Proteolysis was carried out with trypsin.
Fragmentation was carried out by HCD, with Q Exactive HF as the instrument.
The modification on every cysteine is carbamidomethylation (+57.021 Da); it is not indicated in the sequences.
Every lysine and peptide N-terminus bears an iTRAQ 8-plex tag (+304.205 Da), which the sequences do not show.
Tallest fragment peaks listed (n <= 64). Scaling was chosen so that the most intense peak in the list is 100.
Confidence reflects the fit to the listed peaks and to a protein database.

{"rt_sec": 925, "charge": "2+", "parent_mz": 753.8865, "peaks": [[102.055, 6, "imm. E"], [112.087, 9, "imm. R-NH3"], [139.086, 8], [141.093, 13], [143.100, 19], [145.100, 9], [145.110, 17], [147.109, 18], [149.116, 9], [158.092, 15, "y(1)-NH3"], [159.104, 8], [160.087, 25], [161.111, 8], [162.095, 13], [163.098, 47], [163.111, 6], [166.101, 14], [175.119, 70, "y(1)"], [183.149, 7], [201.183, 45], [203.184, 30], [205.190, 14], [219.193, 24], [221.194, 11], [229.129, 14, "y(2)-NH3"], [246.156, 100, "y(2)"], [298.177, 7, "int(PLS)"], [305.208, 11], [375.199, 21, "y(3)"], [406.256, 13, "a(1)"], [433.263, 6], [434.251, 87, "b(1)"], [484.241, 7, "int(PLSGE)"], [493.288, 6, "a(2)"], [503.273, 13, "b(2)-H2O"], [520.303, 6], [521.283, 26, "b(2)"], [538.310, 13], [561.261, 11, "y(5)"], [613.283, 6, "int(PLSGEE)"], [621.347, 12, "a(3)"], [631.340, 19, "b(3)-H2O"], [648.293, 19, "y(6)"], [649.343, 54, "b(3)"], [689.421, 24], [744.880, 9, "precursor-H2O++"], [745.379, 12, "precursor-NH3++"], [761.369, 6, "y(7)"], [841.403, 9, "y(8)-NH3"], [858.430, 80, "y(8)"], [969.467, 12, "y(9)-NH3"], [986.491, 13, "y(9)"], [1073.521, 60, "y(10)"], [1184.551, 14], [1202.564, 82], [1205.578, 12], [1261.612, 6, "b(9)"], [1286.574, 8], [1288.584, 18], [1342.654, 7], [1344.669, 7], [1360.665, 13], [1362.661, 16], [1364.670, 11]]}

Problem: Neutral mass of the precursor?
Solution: Subtract 1.00728 from the m/z and multiply the result by 2: 1505.758 Da.

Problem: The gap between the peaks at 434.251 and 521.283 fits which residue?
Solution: The observed gap, 87.032, agrees with the residue mass of serine (S), 87.032.

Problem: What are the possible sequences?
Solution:
  ESQPLSGEEAR | secure

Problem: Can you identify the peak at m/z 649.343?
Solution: m/z 649.343 is labelled b(3), which refers to the first 3 residues (ESQ), charge 1+.

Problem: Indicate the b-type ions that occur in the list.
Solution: b1, b2, b3 and b9.

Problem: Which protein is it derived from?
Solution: Phycocyanobilin:ferredoxin oxidoreductase (pcyA, B0JPG5), residues 190 to 200.